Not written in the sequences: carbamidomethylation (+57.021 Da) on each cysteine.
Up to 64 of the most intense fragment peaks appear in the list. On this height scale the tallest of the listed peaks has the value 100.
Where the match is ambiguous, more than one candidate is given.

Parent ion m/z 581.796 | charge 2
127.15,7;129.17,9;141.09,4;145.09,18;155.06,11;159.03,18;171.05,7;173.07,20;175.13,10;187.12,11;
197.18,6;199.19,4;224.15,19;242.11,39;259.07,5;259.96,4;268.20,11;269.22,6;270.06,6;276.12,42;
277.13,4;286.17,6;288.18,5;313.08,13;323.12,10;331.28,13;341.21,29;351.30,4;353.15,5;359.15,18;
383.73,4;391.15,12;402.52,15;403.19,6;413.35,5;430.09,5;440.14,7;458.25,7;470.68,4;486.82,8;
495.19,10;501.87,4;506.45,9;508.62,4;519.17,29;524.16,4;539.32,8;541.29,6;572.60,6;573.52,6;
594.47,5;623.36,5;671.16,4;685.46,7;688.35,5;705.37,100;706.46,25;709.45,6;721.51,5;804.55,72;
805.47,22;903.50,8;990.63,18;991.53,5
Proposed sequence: ATSVVWQDTR
Confidence in the match: 0.99
Mods: none
Molecular formula: C50H79N15O17
Calculated monoisotopic mass: 1161.5778 Da
Cleavages seen: 8 of 9
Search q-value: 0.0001
From protein: Large ribosomal subunit assembly factor BipA (typA, A0A1S1P7R4)
Residues: 58-67
Taxon: Methylorubrum extorquens
Neutral mass: 1161.577 Da
Order not shown by the fragments: A1-T2
Peak identities: 175.13 = y(1) | 276.12 = y(2) | 391.15 = y(3) | 519.17 = y(4) | 705.37 = y(5) | 353.15 = y(5)(2+) | 804.55 = y(6) | 903.50 = y(7) | 990.63 = y(8) | 173.07 = b(2) | 359.15 = b(4) | 458.25 = b(5) | 259.07 = y(2)-NH3 | 688.35 = y(5)-NH3 | 486.82 = y(8)-H2O(2+) | 155.06 = b(2)-H2O | 242.11 = b(3)-H2O | 341.21 = b(4)-H2O | 440.14 = b(5)-H2O | 145.09 = a(2) | 331.28 = a(4) | 159.03 = Imm-W | 706.46 = y(5) M+1 | 805.47 = y(6) M+1 | 991.53 = y(8) M+1

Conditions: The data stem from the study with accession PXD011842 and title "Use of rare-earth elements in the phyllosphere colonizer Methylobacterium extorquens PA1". Organism: Methylorubrum extorquens PA1. Sample conditions: strain: PA1; material: bacterial cells. The proteins were cleaved with trypsin. Measured on Orbitrap Fusion (HCD). Fragment tolerance: 0.5 m/z.